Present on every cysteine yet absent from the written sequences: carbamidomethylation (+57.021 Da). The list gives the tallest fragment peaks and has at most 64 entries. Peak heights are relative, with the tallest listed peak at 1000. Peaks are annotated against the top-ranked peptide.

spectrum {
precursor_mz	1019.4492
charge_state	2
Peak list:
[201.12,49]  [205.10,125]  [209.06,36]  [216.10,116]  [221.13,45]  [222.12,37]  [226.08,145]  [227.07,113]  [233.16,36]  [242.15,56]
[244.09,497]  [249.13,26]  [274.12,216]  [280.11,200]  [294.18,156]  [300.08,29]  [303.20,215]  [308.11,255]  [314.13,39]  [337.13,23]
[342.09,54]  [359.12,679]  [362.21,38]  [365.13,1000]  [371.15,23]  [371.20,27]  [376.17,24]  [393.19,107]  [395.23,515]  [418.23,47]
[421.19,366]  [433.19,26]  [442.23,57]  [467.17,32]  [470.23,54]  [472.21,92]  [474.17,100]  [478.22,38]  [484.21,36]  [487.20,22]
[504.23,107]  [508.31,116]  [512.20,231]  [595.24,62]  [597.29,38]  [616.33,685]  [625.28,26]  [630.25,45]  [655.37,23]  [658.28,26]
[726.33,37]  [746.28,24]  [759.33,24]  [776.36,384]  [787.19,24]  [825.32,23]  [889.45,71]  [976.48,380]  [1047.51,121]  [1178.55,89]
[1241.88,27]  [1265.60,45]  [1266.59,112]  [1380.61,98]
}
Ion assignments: 201.12 SI internal, 216.10 a2, 226.08 b2-H2O, 227.07 b2-NH3, 244.09 b2, 274.12 IC internal, 303.20 y3, 314.13 PTD internal, 342.09 b3-NH3, 359.12 b3, 371.15 PTDG internal, 418.23 y4, 470.23 PTDGV internal, 472.21 b4, 474.17 CPTD internal, 616.33 y6, 658.28 b5, 759.33 y7-NH3, 776.36 y7, 889.45 y8, 976.48 y9, 1047.51 y10, 1178.55 y11, 1265.60 y12, 1380.61 y13
Hits:
- NEDLWDSMASICPTDGVK (high)
Modifications: only the fixed ones
Molecular formula: C85H132N22O32S2
Bonds covered: 13 of 17
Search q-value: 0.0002
Precursor neutral mass: 2036.884 Da
Stretches of unproven order: N1-E2, P13-T14, G16-K18

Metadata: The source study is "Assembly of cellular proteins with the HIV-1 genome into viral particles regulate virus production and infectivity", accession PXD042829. The origin of the sample is Homo sapiens. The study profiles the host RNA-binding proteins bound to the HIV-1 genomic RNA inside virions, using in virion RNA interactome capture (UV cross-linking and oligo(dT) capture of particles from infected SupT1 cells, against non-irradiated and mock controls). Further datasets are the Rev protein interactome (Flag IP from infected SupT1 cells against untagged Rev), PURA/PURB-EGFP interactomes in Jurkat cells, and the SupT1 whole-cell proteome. The protein sample was treated with trypsin for digestion. Spectrometer: Q Exactive. Multiply charged fragments may be listed at their singly charged m/z, since the data were charge-deconvoluted.